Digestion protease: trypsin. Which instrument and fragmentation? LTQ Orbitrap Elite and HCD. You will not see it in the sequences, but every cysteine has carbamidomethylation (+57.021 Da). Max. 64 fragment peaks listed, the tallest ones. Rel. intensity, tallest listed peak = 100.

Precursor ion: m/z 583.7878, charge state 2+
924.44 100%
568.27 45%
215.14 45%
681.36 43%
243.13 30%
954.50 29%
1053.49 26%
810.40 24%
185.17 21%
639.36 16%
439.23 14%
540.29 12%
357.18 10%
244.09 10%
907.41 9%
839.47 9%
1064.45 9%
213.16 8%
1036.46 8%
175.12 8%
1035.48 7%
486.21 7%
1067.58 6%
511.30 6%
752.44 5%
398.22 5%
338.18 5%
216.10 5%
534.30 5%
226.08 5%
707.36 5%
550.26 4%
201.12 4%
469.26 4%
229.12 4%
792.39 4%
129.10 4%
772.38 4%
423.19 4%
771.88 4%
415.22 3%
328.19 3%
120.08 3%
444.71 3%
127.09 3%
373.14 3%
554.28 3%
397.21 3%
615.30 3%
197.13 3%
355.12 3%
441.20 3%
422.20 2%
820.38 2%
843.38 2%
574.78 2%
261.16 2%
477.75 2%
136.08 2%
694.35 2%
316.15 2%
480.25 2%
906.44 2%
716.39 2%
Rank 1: LEEQVETYR, 0.60; ELEQVETYR, 0.15
These differ by one swap of neighbours.
Assigned peaks, assuming the first: y1 = 175.12, y2 = 338.18, y3 = 439.23, y4 = 568.27, y7 = 924.44, y8 = 1053.49, b2 = 243.13, y3-NH3 = 422.20, y4-H2O = 550.26, y7-H2O = 906.44, y7-NH3 = 907.41, y8-H2O = 1035.48, y8-NH3 = 1036.46, a2 = 215.14, parent-H2O^2 = 574.78, int. VE-CO = 201.12, int. VE = 229.12, int. EQV = 357.18, imm. Y = 136.08